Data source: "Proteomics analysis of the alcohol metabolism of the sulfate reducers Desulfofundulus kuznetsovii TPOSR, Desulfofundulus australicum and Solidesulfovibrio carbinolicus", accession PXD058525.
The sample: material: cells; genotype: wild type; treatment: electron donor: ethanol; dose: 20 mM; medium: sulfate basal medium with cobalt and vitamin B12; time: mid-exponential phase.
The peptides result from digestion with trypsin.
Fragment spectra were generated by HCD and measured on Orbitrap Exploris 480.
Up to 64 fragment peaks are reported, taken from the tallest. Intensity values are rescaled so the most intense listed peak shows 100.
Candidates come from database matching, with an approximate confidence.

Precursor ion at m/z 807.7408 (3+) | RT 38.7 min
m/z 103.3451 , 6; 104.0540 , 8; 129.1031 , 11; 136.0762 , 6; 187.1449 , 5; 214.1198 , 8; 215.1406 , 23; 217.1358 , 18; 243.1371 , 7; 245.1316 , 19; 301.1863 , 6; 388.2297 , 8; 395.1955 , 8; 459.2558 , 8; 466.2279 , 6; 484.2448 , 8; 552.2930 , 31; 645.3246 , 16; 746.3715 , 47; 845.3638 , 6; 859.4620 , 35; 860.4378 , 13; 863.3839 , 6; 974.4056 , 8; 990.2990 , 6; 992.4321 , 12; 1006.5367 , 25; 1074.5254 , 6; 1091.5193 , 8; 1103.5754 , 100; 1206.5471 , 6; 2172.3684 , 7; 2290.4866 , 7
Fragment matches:
y3 +GPK: 301.1863
y5 +AS: 459.2558
y7 +AD: 645.3246
y8 +T: 746.3715
y9 +I: 859.4620
y10 +F: 1006.5367
y11 +P: 1103.5754
y11^2+: 552.2930
b2 +EL: 243.1371
b8: 863.3839
b9 +E: 992.4321
b10 +V: 1091.5193
y1-H2O: 129.1031
b5-H2O: 484.2448
b8-H2O: 845.3638
b9-H2O: 974.4056
a2: 215.1406
internal-VN: 214.1198
internal-PF-CO: 217.1358
internal-PF: 245.1316
immonium M: 104.0540
Possible sequences: {"ELSTAMETEVNLPFITADASGPK": 0.90}
PTMs: none
Chemical formula: C105H169N25O38S
Precursor error: +9.3 ppm
Share of listed intensity explained: 83%
Cleavages seen: 11 of 22
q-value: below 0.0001
From protein: Chaperone protein DnaK (dnaK, A0A4P6HJ80)
Location: 265-287
Order taken from the database: E1-L2, S3-T8, N11-L12, A17-D18, A19-S20, G21-K23